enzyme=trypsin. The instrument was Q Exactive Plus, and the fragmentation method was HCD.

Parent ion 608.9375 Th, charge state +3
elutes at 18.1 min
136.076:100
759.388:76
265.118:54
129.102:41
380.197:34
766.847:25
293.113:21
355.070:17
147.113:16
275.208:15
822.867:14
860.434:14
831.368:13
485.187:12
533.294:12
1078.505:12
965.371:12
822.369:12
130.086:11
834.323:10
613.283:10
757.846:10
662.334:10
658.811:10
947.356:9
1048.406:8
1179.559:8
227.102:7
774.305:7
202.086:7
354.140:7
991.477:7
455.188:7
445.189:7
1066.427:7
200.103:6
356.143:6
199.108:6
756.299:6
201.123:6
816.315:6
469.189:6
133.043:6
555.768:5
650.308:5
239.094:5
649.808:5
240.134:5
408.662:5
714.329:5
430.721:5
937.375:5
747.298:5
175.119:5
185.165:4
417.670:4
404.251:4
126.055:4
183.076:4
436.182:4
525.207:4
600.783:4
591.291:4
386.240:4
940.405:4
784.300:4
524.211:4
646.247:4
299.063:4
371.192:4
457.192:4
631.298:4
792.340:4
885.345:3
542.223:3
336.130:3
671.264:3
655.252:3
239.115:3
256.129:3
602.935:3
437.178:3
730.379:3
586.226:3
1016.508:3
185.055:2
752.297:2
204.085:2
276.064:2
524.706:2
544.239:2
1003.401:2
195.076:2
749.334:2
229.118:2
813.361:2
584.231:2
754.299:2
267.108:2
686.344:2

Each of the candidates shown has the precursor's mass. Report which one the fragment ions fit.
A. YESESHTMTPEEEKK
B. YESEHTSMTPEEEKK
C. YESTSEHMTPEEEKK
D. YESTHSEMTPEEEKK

YESEHTSMTPEEEKK (B).

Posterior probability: 0.99
Fragment ions: 129.102 [y1-H2O] | 130.086 [y1-NH3] | 136.076 [Imm-Y] | 147.113 [y1] | 199.108 [internal TP] | 227.102 [internal PE] | 239.115 [internal HT] | 265.118 [a2] | 267.108 [internal EH] | 275.208 [y2] | 293.113 [b2] | 336.130 [internal SEH-H2O] | 354.140 [internal SEH] | 356.143 [internal PEE] | 371.192 [y6-H2O++] | 380.197 [y6++] | 386.240 [y3-H2O] | 404.251 [y3] | 408.662 [b7-H2O++] | 417.670 [b7++] | 430.721 [y7++] | 455.188 [internal SEHT] | 457.192 [internal TPEE] | 485.187 [internal PEEE] | 524.706 [b9-H2O++] | 533.294 [y4] | 602.935 [precursor-H2O+++] | 613.283 [internal PEEEK] | 646.247 [b5] | 649.808 [y11-H2O++] | 650.308 [y11-H2O++ isotope] | 658.811 [y11++] | 662.334 [y5] | 714.329 [y12-H2O++] | 747.298 [b6] | 757.846 [y13-H2O++] | 759.388 [y6] | 766.847 [y13++] | 816.315 [b7-H2O] | 822.369 [y14-H2O++] | 822.867 [y14-H2O++ isotope] | 831.368 [y14++] | 834.323 [b7] | 860.434 [y7] | 937.375 [a8] | 947.356 [b8-H2O] | 965.371 [b8] | 991.477 [y8] | 1048.406 [b9-H2O] | 1078.505 [y9] | 1179.559 [y10]